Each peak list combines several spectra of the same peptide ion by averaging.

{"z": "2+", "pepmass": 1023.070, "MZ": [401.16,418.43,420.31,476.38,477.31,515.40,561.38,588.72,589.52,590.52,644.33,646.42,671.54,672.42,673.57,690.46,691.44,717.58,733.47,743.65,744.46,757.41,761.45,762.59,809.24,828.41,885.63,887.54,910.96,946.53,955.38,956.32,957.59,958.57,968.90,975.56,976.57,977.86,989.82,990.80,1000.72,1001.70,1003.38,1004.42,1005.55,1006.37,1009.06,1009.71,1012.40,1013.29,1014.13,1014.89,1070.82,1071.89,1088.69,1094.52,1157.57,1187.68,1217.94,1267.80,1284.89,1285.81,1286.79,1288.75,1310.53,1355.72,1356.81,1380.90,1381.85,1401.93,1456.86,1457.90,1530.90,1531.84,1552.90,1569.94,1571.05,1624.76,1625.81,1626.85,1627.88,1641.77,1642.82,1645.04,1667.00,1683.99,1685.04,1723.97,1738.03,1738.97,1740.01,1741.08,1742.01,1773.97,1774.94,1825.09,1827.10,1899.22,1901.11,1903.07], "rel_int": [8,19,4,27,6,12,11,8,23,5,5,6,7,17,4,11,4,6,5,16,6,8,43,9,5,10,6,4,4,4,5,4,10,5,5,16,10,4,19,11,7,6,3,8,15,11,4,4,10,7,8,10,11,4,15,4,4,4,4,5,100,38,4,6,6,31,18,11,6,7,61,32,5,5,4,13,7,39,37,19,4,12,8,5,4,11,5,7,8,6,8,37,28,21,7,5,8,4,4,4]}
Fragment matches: y3 = 401.16, b2 = 476.38, b2 iso1 = 477.31, y4 = 515.40, a3 = 561.38, b3 = 589.52, b3 iso1 = 590.52, y5 = 644.33, b4-H2O = 672.42, b4 = 690.46, b4 iso1 = 691.44, a5 = 733.47, b5-H2O = 743.65, y6 = 757.41, b5 = 761.45, b5 iso1 = 762.59, y7 = 828.41, b7 = 957.59, y8 = 975.56, y8 iso1 = 976.57, precursor-H2O^2+ = 1014.13, b8 = 1070.82, b8 iso1 = 1071.89, y9 = 1088.69, y10 = 1187.68, b9 = 1217.94, y11-NH3 = 1267.80, y11 = 1284.89, y11 iso1 = 1285.81, b10 = 1288.75, y12 = 1355.72, y12 iso1 = 1356.81, b11 = 1401.93, y13 = 1456.86, y13 iso1 = 1457.90, b12 = 1530.90, b12 iso1 = 1531.84, y14-NH3 = 1552.90, y14 = 1569.94, y14 iso1 = 1571.05, b13 = 1645.04, y15-NH3 = 1667.00, y15 = 1683.99, y15 iso1 = 1685.04, b14 = 1773.97, b14 iso1 = 1774.94
Shortlist:
  [+304.2054]-GNITAPVIFALENEPR (99%)
Mods: an iTRAQ 8-plex tag on the N-terminus | Calculated mass: 2044.1260 Da | Share of listed intensity explained: 58% | Bond coverage: 14 of 15 | Protein match: Solanesyl diphosphate synthase 2, chloroplastic (SPS2, Q76FS5) | Taxon: Arabidopsis thaliana

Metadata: Material from Arabidopsis thaliana was analysed. Precursor fragmentation: CID. Fragment m/z values are accurate only to about 0.5.